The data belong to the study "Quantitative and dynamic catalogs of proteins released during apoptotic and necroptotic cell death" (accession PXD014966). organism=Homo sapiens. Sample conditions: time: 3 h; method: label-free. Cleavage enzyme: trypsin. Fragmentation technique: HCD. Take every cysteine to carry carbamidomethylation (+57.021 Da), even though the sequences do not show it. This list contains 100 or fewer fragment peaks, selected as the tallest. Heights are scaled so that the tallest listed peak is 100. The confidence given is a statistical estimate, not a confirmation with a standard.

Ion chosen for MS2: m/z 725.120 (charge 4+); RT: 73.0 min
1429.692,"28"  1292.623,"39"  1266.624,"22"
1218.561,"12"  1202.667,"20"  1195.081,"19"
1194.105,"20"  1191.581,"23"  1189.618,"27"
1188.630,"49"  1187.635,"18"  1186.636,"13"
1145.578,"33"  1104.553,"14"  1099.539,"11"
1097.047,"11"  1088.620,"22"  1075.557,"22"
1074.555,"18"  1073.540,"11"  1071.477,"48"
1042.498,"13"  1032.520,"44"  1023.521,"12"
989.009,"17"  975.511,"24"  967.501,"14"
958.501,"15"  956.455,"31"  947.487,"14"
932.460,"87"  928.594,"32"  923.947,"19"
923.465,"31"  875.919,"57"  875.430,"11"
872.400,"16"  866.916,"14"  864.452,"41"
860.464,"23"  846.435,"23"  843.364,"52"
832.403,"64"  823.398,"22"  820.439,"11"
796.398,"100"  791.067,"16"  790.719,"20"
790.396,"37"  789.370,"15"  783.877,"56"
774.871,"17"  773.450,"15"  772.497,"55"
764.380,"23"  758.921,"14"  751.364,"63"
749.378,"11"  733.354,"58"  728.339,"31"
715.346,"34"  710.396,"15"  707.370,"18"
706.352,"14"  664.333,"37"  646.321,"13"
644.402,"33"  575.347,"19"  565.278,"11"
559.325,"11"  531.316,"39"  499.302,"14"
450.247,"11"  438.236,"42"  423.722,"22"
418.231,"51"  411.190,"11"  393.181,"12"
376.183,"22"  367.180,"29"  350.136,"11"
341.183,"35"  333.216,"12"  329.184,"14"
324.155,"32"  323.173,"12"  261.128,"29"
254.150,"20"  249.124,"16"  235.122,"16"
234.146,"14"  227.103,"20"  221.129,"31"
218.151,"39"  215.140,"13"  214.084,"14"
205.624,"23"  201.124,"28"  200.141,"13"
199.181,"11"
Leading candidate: GLPVGSPPESIISPHHTSEDSELIAEAK, 99%
Molecular formula: C126H201N33O45
Calculated mass: 2896.4454 Da
Cleavages seen: 20 of 27
Measured neutral mass: 2896.451 Da
Residues whose order the peaks leave open: L2-S6, D20-S21, A25-E26, A27-K28
Interpreted peaks: 200.141 y2-H2O, 201.124 y2-NH3, 218.151 y2, 227.103 int. PE, 235.122 int. PH, 254.150 int. PVG, 324.155 int. PPE, 329.184 y3-H2O, 341.183 int. PVGS, 411.190 int. SPPE, 418.231 y4, 438.236 int. PVGSP, 531.316 y5, 644.402 y6, 706.352 y13-H2O 2+, 715.346 y13 2+, 773.450 y7, 774.871 y14-H2O 2+, 783.877 y14 2+, 796.398 y22 3+, 823.398 y15-H2O 2+, 832.403 y15 2+, 866.916 y16-H2O 2+, 875.919 y16 2+, 923.465 y17-H2O 2+, 923.947 y17-NH3 2+, 932.460 y17 2+, 947.487 y27 3+, 975.511 y9, 989.009 y18 2+, 1023.521 y19-H2O 2+, 1032.520 y19 2+, 1097.047 y20 2+, 1104.553 y10, 1145.578 y21 2+, 1191.581 y11, 1194.105 y22 2+, 1292.623 y12, 1429.692 y13
Probably mixed in: TFNCGVGAVLVVSK, 2+, precursor 725.89. Ions: 234.146 y2, 249.124 b2, 333.216 y3, 772.497 y8, 1088.620 y11, 1202.667 y12